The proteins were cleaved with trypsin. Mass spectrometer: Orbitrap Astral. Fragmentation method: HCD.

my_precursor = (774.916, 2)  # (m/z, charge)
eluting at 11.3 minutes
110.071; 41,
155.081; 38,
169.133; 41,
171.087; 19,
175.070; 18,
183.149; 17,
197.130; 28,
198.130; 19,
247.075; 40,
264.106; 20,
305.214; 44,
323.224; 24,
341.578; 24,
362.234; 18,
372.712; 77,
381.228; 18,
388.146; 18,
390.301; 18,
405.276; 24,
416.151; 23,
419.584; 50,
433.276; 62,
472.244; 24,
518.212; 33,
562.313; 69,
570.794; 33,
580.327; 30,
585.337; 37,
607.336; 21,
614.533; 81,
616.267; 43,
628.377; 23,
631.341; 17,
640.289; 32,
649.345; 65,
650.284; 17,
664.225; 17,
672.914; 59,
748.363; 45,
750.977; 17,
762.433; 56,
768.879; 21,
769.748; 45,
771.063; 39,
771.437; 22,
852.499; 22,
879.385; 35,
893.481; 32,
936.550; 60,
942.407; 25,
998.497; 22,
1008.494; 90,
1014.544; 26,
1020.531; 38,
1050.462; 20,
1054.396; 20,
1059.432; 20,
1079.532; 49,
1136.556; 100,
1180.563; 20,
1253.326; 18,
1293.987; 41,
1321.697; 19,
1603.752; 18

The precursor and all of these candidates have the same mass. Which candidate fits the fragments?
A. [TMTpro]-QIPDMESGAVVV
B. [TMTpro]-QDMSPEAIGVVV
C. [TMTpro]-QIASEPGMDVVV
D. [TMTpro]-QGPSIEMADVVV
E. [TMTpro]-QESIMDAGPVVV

Result: E, [TMTpro]-QESIMDAGPVVV. Match counts for b and y ions: 1 for A, 1 for B, 1 for C, 1 for D and 8 for E.

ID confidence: confident
Ions assigned: 305.214 intact tag, 405.276 a1, 433.276 b1, 562.313 b2, 631.341 b3-H2O, 649.345 b3, 762.433 b4, 893.481 b5, 1008.494 b6, 1079.532 b7, 1136.556 b8